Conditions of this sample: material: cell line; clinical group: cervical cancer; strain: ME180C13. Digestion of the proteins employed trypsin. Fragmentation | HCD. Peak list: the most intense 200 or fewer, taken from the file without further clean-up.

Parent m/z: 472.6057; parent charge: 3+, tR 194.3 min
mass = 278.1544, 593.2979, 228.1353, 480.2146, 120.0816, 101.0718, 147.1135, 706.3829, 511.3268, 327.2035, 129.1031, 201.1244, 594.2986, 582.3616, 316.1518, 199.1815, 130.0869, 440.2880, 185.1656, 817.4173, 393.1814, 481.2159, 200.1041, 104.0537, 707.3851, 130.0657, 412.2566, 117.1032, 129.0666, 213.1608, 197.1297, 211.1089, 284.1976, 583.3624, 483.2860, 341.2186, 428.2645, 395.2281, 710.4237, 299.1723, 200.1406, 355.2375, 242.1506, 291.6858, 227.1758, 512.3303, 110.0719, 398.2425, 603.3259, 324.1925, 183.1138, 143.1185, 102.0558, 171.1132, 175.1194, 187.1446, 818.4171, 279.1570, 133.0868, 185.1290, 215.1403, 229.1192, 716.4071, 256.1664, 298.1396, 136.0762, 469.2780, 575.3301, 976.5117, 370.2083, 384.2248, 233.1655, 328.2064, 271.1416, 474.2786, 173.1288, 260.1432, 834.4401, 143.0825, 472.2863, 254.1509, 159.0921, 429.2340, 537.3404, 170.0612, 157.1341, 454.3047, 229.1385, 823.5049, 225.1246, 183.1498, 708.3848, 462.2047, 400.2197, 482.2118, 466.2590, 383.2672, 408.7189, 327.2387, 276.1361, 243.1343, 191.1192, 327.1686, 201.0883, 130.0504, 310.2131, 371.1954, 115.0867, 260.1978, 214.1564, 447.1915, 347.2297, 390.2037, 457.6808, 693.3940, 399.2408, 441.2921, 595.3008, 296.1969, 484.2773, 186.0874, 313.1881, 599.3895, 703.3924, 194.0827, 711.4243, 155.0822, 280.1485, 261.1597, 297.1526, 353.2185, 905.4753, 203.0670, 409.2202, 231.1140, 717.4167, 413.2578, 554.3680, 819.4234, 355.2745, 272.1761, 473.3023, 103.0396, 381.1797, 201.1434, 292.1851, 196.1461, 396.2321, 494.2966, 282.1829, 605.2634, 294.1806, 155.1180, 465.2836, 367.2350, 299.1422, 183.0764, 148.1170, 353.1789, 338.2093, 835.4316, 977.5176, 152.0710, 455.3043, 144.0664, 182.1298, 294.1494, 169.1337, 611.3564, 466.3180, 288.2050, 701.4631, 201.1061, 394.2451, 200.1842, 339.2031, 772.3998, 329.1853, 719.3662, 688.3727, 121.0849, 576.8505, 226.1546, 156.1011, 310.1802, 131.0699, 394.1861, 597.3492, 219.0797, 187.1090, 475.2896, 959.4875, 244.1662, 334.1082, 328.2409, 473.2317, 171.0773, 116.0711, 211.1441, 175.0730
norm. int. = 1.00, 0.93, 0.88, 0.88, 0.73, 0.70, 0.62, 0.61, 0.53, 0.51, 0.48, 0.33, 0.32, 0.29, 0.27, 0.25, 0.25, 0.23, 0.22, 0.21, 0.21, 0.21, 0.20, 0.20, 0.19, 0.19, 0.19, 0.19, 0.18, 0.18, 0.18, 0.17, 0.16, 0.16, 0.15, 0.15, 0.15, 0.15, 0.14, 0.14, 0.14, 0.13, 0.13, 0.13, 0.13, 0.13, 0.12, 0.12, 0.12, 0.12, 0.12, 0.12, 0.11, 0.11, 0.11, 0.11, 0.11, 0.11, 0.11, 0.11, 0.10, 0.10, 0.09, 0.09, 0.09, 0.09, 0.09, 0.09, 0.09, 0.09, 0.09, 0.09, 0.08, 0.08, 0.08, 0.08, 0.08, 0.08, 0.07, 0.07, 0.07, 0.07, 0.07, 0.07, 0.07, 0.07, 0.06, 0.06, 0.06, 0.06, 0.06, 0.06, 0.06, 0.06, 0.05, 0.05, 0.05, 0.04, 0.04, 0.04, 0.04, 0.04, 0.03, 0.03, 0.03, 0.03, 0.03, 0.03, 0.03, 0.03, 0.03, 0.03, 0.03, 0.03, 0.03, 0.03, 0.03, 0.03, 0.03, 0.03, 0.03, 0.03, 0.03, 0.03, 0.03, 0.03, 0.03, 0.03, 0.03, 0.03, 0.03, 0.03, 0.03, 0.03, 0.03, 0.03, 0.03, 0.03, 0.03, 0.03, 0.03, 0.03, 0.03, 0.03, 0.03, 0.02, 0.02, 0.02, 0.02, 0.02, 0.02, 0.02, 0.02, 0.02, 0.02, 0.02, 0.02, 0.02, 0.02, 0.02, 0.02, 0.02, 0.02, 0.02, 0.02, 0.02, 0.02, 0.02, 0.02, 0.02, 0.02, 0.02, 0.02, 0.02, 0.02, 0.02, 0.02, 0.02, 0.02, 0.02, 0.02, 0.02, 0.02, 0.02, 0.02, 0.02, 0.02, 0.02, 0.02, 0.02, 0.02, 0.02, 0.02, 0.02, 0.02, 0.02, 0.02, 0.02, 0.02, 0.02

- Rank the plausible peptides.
  VQVLAAQLLSDMK
Match confidence: 0.99

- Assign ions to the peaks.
  immonium Q 101.0718, immonium M 104.0537, int(AA-CO) 115.0867, y1-H2O 129.1031, y1-NH3 130.0869, int(AA) 143.0825, y1 147.1135, y1 isotope 148.1170, int(LA-CO) 157.1341, int(LS-CO) 173.1288, int(SD-CO) 175.0730, int(LS-H2O) 183.1138, int(LA) 185.1290, int(VL-CO) 185.1656, int(LL-CO) 199.1815, int(AQ) 200.1041, a2 200.1406, int(LL-CO) isotope 200.1842, int(LS) 201.1244, int(SD) 203.0670, b2-NH3 211.1089, int(VL) 213.1608, int(QL-CO) 214.1564, int(LL) 227.1758, b2 228.1353, b2 isotope 229.1385, int(QL) 242.1506, int(LAA) 256.1664, y2-H2O 260.1432, int(AAQ) 271.1416, y2 278.1544, y2 isotope 279.1570, int(VLA) 284.1976, y5++ 297.1526, int(LSD-H2O) 298.1396, int(LSD-H2O) isotope 299.1422, b3-NH3 310.1802, int(AQL) 313.1881, int(LSD) 316.1518, b3 327.2035, b3 isotope 328.2064, int(SDM) 334.1082, int(QVL) 341.2186, int(QLL) 355.2375, int(LAAQ) 384.2248, y3 393.1814, y3 isotope 394.1861, y7-H2O++ 408.7189, y7-H2O++ isotope 409.2202, int(QVLA) 412.2566, int(QVLA) isotope 413.2578, int(LLSD) 429.2340, b4 440.2880, b4 isotope 441.2921, int(LSDM) 447.1915, y4-H2O 462.2047, y4 480.2146, y4 isotope 481.2159, b5-NH3 494.2966, b5 511.3268, b5 isotope 512.3303, a6 554.3680, b6 582.3616, b6 isotope 583.3624, y5 593.2979, y5 isotope 594.2986, y5 2nd isotope 595.3008, y6-H2O 688.3727, b7-NH3 693.3940, y6 706.3829, y6 isotope 707.3851, y6 2nd isotope 708.3848, b7 710.4237, b7 isotope 711.4243, y7-NH3 817.4173, y7-NH3 isotope 818.4171, y7-NH3 2nd isotope 819.4234, b8 823.5049, y7 834.4401, y8 905.4753, y9-NH3 959.4875, y9 976.5117, y9 isotope 977.5176